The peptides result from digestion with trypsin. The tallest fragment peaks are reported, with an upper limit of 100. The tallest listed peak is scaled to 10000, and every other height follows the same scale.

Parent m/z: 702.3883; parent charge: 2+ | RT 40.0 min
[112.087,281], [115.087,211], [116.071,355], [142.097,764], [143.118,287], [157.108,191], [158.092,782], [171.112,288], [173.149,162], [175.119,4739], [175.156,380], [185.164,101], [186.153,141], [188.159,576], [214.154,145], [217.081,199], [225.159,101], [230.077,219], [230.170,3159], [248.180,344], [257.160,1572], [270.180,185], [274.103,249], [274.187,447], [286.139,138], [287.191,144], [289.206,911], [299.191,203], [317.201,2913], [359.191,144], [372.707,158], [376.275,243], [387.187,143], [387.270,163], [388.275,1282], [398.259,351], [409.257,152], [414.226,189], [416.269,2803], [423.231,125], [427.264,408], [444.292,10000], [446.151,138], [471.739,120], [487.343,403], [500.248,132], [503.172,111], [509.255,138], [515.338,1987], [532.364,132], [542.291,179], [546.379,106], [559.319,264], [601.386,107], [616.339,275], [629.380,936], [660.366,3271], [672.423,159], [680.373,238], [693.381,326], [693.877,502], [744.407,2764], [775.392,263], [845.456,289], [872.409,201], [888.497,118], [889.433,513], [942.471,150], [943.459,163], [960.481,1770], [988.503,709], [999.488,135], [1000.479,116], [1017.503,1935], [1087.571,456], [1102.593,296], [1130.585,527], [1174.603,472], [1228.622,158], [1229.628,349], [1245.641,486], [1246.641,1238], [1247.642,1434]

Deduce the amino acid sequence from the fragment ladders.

The precursor at m/z 702.3883 with charge 2+ has a neutral mass of 1402.762 Da.

y fragments, read from the C-terminus, starting with one water and one proton (19.018):
y1 175.119: +156.101 = R
y2 274.187: +99.068 = V
y3 387.270: +113.083 = L/I
y4 444.292: +57.022 = G
y5 559.319: +115.027 = D
y6 660.366: +101.047 = T
y7 775.392: +115.026 = D
y8 889.433: +114.041 = N
y9 988.503: +99.070 = V
y10 1087.571: +99.068 = V
Mass difference, last y ion to MH+: 316.20 = S with the terminal +229.16

b series, N-terminal end first, starting from the mass of a proton (1.007):
b1 317.201: +316.194 = S with the terminal +229.16
b2 416.269: +99.068 = V
b3 515.338: +99.069 = V
b4 629.380: +114.042 = N
b5 744.407: +115.027 = D
b6 845.456: +101.049 = T
b7 960.481: +115.025 = D
b8 1017.503: +57.022 = G
b9 1130.585: +113.082 = L/I
Difference between MH+ less water and the last b ion: 255.17 = possibly R + V (order not shown)

It matches [TMT6plex]-SVVNDTDGIVR, which is 1402.762 Da by calculation. The masses do not tell L from I, so that choice is not read from the ladders.

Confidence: very strong
Fragment annotation: y1 175.119; y2 274.187; y3 387.270; y4 444.292; y5 559.319; y6 660.366; y7 775.392; y8 889.433; y9 988.503; y10 1087.571; b1 317.201; b2 416.269; b3 515.338; b4 629.380; b5 744.407; b6 845.456; b7 960.481; b8 1017.503; b9 1130.585; y1-H2O 157.108; y1-NH3 158.092; y2-NH3 257.160; y4-NH3 427.264; y5-NH3 542.291; y8-NH3 872.409; b2-H2O 398.259; b7-H2O 942.471; b7-NH3 943.459; b8-H2O 999.488; b8-NH3 1000.479; a1 289.206; a2 388.275; a3 487.343; a4 601.386; a9 1102.593; prec-H2O(2+) 693.381; prec-NH3(2+) 693.877; internal GI-CO 143.118; internal GI 171.112; internal DT 217.081; internal ND 230.077; internal GIV 270.180; internal TDG 274.103; internal DGI 286.139; internal TDGI 387.187; internal NDTD 446.151; imm. R-NH3 112.087; whole tag 230.170